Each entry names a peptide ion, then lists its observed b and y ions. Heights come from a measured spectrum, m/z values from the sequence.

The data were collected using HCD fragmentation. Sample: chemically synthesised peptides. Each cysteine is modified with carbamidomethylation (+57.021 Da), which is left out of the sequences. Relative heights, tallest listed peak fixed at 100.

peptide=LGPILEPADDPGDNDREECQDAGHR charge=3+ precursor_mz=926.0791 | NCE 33
175.119=6 [y1] 268.166=12 [b3] 381.250=5 [b4] 440.236=15 [y4] 494.334=2 [b5]
623.376=2 [b6] 629.273=6 [y10(2+)] 743.808=10 [y12(2+)] 878.359=100 [y15(2+)] 935.872=12 [y16(2+)]
993.386=2 [y17(2+)] 1077.431=47 [y19(2+)] 1141.952=8 [y20(2+)] 1198.494=12 [y21(2+)] 1255.036=2 [y22(2+)]

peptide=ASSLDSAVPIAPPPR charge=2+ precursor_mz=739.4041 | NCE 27
159.076=1 [b2] 175.119=1 [y1] 246.108=1 [b3] 272.172=1 [y2] 359.193=1 [b4]
369.224=2 [y3] 374.229=1 [y7(2+)] 423.763=1 [y8(2+)] 466.277=27 [y4] 474.219=5 [b5]
537.314=5 [y5] 561.251=2 [b6] 632.289=7 [b7] 650.398=1 [y6] 731.357=9 [b8]
747.451=100 [y7] 828.410=1 [b9] 846.520=15 [y8] 917.557=6 [y9] 941.494=1 [b10]
1004.589=10 [y10] 1012.531=2 [b11] 1109.584=1 [b12] 1119.616=12 [y11] 1232.700=1 [y12]
1319.732=1 [y13]

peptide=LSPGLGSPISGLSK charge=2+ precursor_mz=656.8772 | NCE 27
147.113=1 [y1] 201.123=2 [b2] 234.145=1 [y2] 347.229=1 [y3] 355.198=1 [b4]
394.729=1 [y8(2+)] 404.250=1 [y4] 468.282=2 [b5] 479.782=1 [y10(2+)] 491.282=1 [y5]
508.293=1 [y11(2+)] 525.303=1 [b6] 556.819=100 [y12(2+)] 600.335=5 [y13(2+)] 604.366=1 [y6]
612.335=1 [b7] 701.419=4 [y7] 709.388=1 [b8] 788.451=2 [y8] 822.472=1 [b9]
845.473=8 [y9] 958.557=2 [y10] 966.525=1 [b11] 1015.578=3 [y11] 1079.609=1 [b12]
1112.631=4 [y12] 1199.663=1 [y13]

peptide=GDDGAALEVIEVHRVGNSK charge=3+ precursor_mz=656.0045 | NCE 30
147.113=14 [y1] 173.056=32 [b2] 234.145=2 [y2] 288.083=17 [b3] 345.104=5 [b4]
348.188=2 [y3] 399.222=2 [y7(2+)] 405.209=7 [y4] 416.141=15 [b5] 448.757=5 [y8(2+)]
487.178=7 [b6] 504.278=8 [y5] 569.820=22 [y10(2+)] 619.354=30 [y11(2+)] 660.379=9 [y6]
683.875=63 [y12(2+)] 740.418=73 [y13(2+)] 775.936=100 [y14(2+)] 797.438=18 [y7] 811.455=21 [y15(2+)]
839.965=34 [y16(2+)] 896.506=9 [y8] 897.479=36 [y17(2+)] 1025.549=17 [y9] 1138.633=10 [y10]
1237.701=4 [y11] 1366.744=3 [y12]

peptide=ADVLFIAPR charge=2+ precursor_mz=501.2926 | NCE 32
175.119=5 [y1] 187.071=11 [b2] 272.172=10 [y2] 286.140=43 [b3] 302.184=1 [y5(2+)]
343.209=24 [y3] 358.726=1 [y6(2+)] 399.224=6 [b4] 456.293=49 [y4] 546.292=2 [b5]
603.361=100 [y5] 659.376=1 [b6] 716.445=46 [y6] 815.514=7 [y7] 930.541=2 [y8]

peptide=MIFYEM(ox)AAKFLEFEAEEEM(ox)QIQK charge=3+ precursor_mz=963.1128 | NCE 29
147.113=66 [y1] 245.132=99 [b2] 275.171=51 [y2] 388.255=25 [y3] 392.200=59 [b3]
555.264=27 [b4] 663.349=36 [y5] 745.857=38 [b12(2+)] 921.435=61 [y7] 973.416=49 [b8]
1050.477=100 [y8] 1121.514=99 [y9] 1248.569=69 [y20(2+)] 1248.579=69 [b10] 1250.557=47 [y10]
1322.103=37 [y21(2+)] 1397.625=31 [y11] 1490.706=55 [b12]

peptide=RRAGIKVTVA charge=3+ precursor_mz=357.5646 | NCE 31
157.108=3 [b2(2+)] 189.123=17 [y2] 221.138=3 [b4(2+)] 277.680=5 [b5(2+)] 313.210=12 [b2]
341.727=100 [b6(2+)] 391.261=43 [b7(2+)] 441.785=50 [b8(2+)] 491.319=9 [b9(2+)] 554.352=15 [b5]
682.447=9 [b6]

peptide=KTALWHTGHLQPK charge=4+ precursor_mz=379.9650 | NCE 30
147.113=24 [y1] 227.134=2 [y6(3+)] 244.166=100 [y2] 306.503=8 [y8(3+)] 311.687=10 [y5(2+)]
340.198=6 [y6(2+)] 372.224=5 [y3] 390.722=16 [y7(2+)] 406.224=7 [y10(3+)] 414.271=2 [b4]
429.903=3 [y11(3+)] 457.582=3 [b12(3+)] 459.251=29 [y8(2+)] 463.586=2 [y12(3+)] 485.308=6 [y4]
516.772=3 [b9(2+)] 552.291=17 [y9(2+)] 573.314=8 [b10(2+)] 608.833=13 [y10(2+)] 644.352=6 [y11(2+)]
679.389=10 [y6] 780.436=15 [y7] 917.495=8 [y8]